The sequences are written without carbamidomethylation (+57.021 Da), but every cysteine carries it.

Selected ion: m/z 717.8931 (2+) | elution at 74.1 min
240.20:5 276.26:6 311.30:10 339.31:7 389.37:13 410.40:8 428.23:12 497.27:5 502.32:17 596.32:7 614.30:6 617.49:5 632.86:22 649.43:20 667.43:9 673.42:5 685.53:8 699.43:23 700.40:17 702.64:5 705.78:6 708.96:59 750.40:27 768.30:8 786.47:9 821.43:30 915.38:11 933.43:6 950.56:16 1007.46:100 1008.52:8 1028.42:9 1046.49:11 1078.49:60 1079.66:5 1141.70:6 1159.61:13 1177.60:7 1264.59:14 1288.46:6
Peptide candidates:
* AVSVAGEATFLIEK	99%
Mods: none; Molecular formula: C65H107N15O21; Calculated mass: 1433.7766 Da; Precursor error: -3.4 ppm; Explained intensity: 87%; Organism: Borreliella burgdorferi; Measured neutral mass: 1433.772 Da; Residues the ladder does not order: A1-V2
Interpreted peaks:
240.20 5 b3-H2O+
276.26 6 y2+
311.30 10 ?
339.31 7 b4-H2O+
389.37 13 y3+
410.40 8 b5-H2O+
428.23 12 b5+
497.27 5 ?
502.32 17 y4+
596.32 7 b7-H2O+
614.30 6 b7+
617.49 5 ?
632.86 22 y12++
649.43 20 y5+
667.43 9 b8-H2O+
673.42 5 y13-H2O++
685.53 8 b8+
699.43 23 ?
700.40 17 ?
702.64 5 ?
705.78 6 ?
708.96 59 parent-H2O++
750.40 27 y6+
768.30 8 b9-H2O+
786.47 9 b9+
821.43 30 y7+
915.38 11 b10-H2O+
933.43 6 ?
950.56 16 y8+
1007.46 100 y9+
1008.52 8 y9+ iso1
1028.42 9 b11-H2O+
1046.49 11 b11+
1078.49 60 y10+
1079.66 5 y10+ iso1
1141.70 6 b12-H2O+
1159.61 13 b12+
1177.60 7 y11+
1264.59 14 y12+
1288.46 6 b13+

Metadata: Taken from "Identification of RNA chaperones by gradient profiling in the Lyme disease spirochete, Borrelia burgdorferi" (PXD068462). The sample comes from Borreliella burgdorferi. Conditions of this sample: run type: fraction series; strain: B31-5A4; material: cell lysate; medium: BSK-II medium; extract: glycerol gradient 10-40% fraction; fraction: fraction 1. The peptides result from digestion with trypsin. Spectra were acquired by CID fragmentation; the instrument was LTQ Orbitrap Velos. Fragment m/z values are accurate only to about 0.5.